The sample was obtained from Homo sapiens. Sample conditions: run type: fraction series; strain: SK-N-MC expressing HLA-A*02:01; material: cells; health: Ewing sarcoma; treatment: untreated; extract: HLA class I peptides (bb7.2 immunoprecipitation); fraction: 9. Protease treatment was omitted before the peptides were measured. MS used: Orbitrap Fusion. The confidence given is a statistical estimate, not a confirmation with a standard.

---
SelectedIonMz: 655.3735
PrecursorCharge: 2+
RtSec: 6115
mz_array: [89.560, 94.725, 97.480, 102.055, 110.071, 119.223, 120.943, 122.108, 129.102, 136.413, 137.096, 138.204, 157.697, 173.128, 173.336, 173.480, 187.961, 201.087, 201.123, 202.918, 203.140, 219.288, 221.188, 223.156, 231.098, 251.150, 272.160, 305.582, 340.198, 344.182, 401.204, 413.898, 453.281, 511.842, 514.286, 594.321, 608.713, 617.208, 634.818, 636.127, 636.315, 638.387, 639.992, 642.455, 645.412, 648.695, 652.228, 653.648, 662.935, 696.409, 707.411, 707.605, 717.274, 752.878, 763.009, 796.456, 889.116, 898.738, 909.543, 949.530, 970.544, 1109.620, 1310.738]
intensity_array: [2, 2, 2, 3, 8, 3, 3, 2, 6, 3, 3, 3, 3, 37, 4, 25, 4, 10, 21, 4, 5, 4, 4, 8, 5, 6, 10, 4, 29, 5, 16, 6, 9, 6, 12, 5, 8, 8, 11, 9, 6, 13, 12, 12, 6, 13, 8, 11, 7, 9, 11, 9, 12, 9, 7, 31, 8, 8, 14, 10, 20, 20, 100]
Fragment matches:
203.14  y(2) +IA
340.20  y(3) +H
453.28  y(4) +I
796.46  y(7) +TEL
909.54  y(8) +I
1109.62  y(10) +AE
201.12  b(2) +SL
272.16  b(3) +A
401.20  b(4) +E
514.29  b(5) +I
970.54  b(9)
173.13  a(2)
344.18  EIT internal
102.06  Imm-E
110.07  Imm-H
Candidates, best first:
1) SLAEITELIHIA [0.99]
Formula: C59H100N14O19
Theoretical neutral mass: 1308.7289 Da
Precursor mass error: +2.7 ppm
Bonds covered: 7 of 11
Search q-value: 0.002
Residues whose order the peaks leave open: S1-L2, T6-L8, I11-A12